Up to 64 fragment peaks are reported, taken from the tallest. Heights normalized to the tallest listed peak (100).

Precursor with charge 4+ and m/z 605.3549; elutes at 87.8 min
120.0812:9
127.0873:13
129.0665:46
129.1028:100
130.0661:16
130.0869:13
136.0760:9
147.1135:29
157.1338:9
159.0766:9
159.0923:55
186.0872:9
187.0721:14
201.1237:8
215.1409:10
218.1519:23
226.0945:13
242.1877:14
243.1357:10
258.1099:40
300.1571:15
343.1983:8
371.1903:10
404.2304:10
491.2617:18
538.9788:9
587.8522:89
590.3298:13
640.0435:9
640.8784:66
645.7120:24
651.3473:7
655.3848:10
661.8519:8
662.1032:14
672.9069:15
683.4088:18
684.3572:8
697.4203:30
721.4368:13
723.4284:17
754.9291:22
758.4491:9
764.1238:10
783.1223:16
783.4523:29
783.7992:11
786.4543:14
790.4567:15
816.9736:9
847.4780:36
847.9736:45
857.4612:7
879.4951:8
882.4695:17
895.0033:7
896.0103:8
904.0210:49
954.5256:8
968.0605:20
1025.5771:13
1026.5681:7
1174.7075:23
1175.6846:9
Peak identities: b(2) = 129.07, y(1)-H2O = 129.10, y(1)-NH3 = 130.09, y(1) = 147.11, GE-CO internal = 159.08, imm(W) = 159.09, NA internal = 186.09, GE internal = 187.07, y(2)-NH3 = 201.12, EI-CO internal = 215.14, y(2) = 218.15, LK internal = 242.19, EI internal = 243.14, b(3) = 258.11, GEI internal = 300.16, a(4) = 343.20, b(4) = 371.19, y(3) = 404.23, y(4) = 491.26, y(5) = 590.33, y(12)^2 = 640.88, y(18)^3 = 645.71, y(19)^3 = 683.41, y(13)^2 = 697.42, y(14)^2 = 754.93, y(21)^3 = 764.12, y(22)^3 = 783.12, y(22)^3 13C = 783.45, y(7) = 786.45, y(15)^2 = 790.46, b(16)^2 = 816.97, y(16)^2 = 847.48, y(16)^2 13C = 847.97, y(17)-H2O^2 = 895.00, y(17)^2 = 904.02, y(18)^2 = 968.06, b(10) = 1025.58
What it could be:
#1 AGEILKINADIAGRPLPVVSWAK [0.99]
Mods: none | Chemical formula: C111H184N30O30 | Monoisotopic mass: 2417.3795 Da | Intensity explained: 70% | Bond coverage: 17 of 22 | Protein match: Titin (TTN, A0ABM5EUM0) | Residues: 27876-27898 | Organism: Pogona vitticeps | Observed mass: 2417.390 Da

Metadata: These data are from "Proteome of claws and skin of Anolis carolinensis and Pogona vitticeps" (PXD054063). Organisms in this study: Anolis carolinensis and Pogona vitticeps. Recorded for this sample: material: back skin. Cleaved with trypsin. The peptide ions were fragmented by HCD; the mass spectrometer was Orbitrap Exploris 480.